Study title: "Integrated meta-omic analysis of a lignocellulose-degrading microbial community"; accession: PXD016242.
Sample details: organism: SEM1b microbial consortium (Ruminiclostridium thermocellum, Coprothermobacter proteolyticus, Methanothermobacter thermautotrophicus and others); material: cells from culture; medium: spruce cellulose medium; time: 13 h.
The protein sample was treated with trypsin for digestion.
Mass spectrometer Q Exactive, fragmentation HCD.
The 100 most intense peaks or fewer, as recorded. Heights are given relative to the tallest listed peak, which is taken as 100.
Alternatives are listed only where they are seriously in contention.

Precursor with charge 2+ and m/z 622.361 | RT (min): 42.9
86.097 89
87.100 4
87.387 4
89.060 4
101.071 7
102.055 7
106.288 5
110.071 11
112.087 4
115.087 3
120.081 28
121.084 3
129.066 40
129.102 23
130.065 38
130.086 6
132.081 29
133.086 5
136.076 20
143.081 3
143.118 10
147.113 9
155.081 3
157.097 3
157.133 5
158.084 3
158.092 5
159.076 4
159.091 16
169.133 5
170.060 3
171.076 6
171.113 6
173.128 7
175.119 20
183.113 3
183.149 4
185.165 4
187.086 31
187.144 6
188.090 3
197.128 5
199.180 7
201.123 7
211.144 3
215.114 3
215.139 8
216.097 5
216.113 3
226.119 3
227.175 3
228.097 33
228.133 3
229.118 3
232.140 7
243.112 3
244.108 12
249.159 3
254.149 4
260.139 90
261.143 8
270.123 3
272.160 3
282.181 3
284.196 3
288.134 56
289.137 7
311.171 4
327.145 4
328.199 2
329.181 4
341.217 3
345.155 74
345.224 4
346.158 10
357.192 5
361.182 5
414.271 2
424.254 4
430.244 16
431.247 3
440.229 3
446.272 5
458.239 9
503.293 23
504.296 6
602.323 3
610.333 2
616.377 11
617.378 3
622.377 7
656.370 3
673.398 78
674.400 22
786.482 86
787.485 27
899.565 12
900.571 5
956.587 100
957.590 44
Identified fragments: 956.587 [y10], 260.139 [a2], 86.097 [imm(L/I)], 786.482 [y8], 673.398 [y7], 345.155 [b3], 288.134 [b2], 957.590 [y10 13C], 787.485 [y8 13C], 503.293 [y5], 674.400 [y7 13C], 175.119 [y1], 159.091 [imm(W)], 430.244 [a4], 244.108 [internal WG], 899.565 [y9], 616.377 [y6], 143.118 [internal GI-CO], 346.158 [b3 13C], 458.239 [b4], 215.139 [internal TI], 261.143 [a2 13C], 289.137 [b2 13C], 232.140 [y2], 199.180 [internal II-CO], 171.113 [internal GI], 187.144 [internal TI-CO], 504.296 [y5 13C], 357.192 [internal WGI], 446.272 [y4], 158.092 [y1-NH3], 900.571 [y9 13C], 197.128 [internal TI-H2O], 87.100 [imm(L/I) 13C], 327.145 [b3-H2O], 112.087 [imm(R-NH3)], 345.224 [y3], 254.149 [internal LGT-H2O], 329.181 [internal GLGT], 159.076 [internal GT], 440.229 [b4-H2O], 270.123 [b2-H2O], 656.370 [y7-NH3], 215.114 [y2-NH3], 341.217 [internal GIIG], 431.247 [a4 13C], 284.196 [internal GII], 617.378 [y6 13C], 272.160 [internal LGT], 228.133 [internal GLG], 227.175 [internal II], 216.113 [internal WG-CO], 328.199 [y3-NH3], 610.333 [b6-H2O]
Assignment: TWGIIGLGTIGR
How sure: very strong
Elemental formula: C57H94N16O15
Monoisotopic mass: 1242.7085 Da
From protein: D-isomer specific 2-hydroxyacid dehydrogenase NAD-binding protein (Cthe_0276, A3DC36)
Stretches of unproven order: T1-W2